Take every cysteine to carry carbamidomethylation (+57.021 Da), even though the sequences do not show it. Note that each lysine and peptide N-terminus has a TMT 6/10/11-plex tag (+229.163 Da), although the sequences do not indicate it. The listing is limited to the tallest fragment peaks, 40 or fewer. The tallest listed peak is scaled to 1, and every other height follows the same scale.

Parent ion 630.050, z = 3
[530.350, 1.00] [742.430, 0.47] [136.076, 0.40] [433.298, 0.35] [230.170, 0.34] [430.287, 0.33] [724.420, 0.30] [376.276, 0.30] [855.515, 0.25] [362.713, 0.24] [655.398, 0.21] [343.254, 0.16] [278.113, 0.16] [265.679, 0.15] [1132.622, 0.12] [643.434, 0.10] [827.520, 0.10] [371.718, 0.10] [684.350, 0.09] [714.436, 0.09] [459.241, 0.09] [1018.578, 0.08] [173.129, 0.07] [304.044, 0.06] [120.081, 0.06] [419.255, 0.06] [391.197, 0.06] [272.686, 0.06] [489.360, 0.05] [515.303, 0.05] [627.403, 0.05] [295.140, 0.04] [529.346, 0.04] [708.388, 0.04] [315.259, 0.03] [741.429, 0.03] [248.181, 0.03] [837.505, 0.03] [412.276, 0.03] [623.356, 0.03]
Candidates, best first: {"LSPQSIYNLLPGK": "99%"}
Mods: only the fixed ones | Intensity explained: 82% | Backbone bonds with an ion: 11 of 12 | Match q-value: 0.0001 | Source protein: Pregnancy zone protein (Pzp, Q61838) | Protein positions: 612-624 | Measured neutral mass: 1887.128 Da | Stretches of unproven order: P3-Q4
Annotated peaks: 136.076 is Y immonium | 230.170 is intact tag | 265.679 is y(3)(2+) | 278.113 is internal YN | 315.259 is a(1) | 343.254 is b(1) | 376.276 is y(1) | 391.197 is internal IYN | 412.276 is b(2)-H2O | 430.287 is b(2) | 433.298 is y(2) | 530.350 is y(3) | 627.403 is a(4) | 643.434 is y(4) | 655.398 is b(4) | 714.436 is a(5) | 724.420 is b(5)-H2O | 742.430 is b(5) | 827.520 is a(6) | 837.505 is b(6)-H2O | 855.515 is b(6) | 1018.578 is b(7) | 1132.622 is b(8)

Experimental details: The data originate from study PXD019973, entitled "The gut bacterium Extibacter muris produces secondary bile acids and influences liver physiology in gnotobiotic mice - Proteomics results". The sample was taken from Mus musculus. The sample: material: liver. Digestion enzyme: trypsin. Mass spectrometer: Q Exactive HF.